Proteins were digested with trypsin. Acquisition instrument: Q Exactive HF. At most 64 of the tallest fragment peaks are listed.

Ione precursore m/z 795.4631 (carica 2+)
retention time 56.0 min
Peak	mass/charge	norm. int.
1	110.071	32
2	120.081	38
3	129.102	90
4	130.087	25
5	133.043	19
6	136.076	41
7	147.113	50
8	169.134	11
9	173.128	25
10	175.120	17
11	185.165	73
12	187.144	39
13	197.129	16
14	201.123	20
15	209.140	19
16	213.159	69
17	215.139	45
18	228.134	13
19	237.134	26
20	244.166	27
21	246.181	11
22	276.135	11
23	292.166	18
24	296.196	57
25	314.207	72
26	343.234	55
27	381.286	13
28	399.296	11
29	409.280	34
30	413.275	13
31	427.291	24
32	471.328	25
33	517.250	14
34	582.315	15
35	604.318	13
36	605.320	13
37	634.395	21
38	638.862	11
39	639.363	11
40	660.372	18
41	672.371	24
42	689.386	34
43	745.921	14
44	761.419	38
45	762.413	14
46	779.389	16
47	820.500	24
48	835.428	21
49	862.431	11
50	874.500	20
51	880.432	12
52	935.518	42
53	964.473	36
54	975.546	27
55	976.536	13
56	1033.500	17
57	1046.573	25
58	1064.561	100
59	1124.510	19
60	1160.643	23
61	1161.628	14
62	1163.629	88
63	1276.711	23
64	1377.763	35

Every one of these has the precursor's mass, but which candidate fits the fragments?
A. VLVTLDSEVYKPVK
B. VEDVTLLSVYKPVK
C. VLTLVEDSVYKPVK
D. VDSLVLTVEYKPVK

Option C, VLTLVEDSVYKPVK.

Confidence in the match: secure, 99%
Explained peaks:
1064.561	y9
129.102	y1-H2O
1163.629	y10
185.165	a2
314.207	b3
213.159	b2
296.196	b3-H2O
343.234	y3
147.113	y1
215.139	internal LT
935.518	y8
136.076	imm Y
187.144	internal LT-CO
1377.763	y12
409.280	b4-H2O
689.386	y12++
471.328	y4
130.087	y1-NH3
820.500	y7
427.291	b4
1276.711	y11
634.395	y5
292.166	internal YK
197.129	internal PV
582.315	y10++
745.921	y13++
639.363	y11++ isotope
169.134	internal PV-CO
399.296	a4
638.862	y11++
246.181	y2